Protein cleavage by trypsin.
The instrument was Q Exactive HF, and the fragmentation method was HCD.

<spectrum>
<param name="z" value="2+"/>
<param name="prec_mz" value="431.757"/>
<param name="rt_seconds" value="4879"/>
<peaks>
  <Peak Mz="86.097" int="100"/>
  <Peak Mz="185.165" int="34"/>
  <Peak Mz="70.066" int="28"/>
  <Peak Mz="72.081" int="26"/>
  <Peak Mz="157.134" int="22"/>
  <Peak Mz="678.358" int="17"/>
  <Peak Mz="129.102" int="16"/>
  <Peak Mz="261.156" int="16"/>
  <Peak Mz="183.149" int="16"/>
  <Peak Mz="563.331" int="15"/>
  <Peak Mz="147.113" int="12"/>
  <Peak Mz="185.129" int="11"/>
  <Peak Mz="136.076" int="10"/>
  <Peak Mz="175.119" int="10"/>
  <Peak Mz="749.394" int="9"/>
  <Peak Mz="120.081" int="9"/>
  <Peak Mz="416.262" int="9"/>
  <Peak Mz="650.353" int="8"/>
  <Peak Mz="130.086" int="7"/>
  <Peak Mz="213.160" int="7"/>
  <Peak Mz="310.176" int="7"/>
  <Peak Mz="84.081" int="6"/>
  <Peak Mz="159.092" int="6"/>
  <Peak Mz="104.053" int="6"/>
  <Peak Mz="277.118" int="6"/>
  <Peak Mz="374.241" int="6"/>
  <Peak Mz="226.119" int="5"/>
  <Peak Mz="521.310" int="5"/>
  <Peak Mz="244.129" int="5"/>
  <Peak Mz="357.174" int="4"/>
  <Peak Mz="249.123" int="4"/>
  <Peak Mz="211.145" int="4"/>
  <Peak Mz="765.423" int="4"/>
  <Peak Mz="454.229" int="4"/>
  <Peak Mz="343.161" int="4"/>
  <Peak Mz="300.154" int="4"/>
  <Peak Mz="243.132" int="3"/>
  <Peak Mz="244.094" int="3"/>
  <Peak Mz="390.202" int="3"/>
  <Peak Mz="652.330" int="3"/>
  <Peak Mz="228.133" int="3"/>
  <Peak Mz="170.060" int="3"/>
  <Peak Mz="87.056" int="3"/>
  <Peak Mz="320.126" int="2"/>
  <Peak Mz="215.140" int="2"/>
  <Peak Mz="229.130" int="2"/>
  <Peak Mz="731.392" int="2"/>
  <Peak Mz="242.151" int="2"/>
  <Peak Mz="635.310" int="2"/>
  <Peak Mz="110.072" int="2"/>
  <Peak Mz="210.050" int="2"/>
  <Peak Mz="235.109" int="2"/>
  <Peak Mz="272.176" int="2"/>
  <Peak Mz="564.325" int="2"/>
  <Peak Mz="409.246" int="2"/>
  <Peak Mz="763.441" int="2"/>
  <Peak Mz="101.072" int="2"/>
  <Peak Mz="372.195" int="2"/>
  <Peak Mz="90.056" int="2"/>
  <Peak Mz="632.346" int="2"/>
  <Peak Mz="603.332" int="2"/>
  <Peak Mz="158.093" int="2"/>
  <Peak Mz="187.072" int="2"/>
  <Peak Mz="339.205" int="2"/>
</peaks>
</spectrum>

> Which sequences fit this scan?
VLQ(+0.98)FLNK
Posterior probability: 99%
Next best: none

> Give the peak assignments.
72.08 V immonium, 84.08 K-NH3 immonium, 86.10 L/I immonium, 87.06 N immonium, 120.08 F immonium, 129.10 y1-H2O, 130.09 y1-NH3, 147.11 y1, 185.17 a2, 213.16 b2, 228.13 int LN, 244.13 y2-NH3, 249.12 int Q(+0.98)F-CO, 261.16 y2, 277.12 int Q(+0.98)F, 374.24 y3, 390.20 int LQ(+0.98)F, 521.31 y4, 650.35 y5, 763.44 y6

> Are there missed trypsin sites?
No.

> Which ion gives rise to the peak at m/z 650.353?
You are looking at y5 at m/z 650.353, which corresponds to the last 5 residues (QFLNK), charge 1+.

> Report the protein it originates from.
Kynureninase (kynu-1, Q18026, Caenorhabditis elegans), residues 21 to 27.

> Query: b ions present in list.
b2.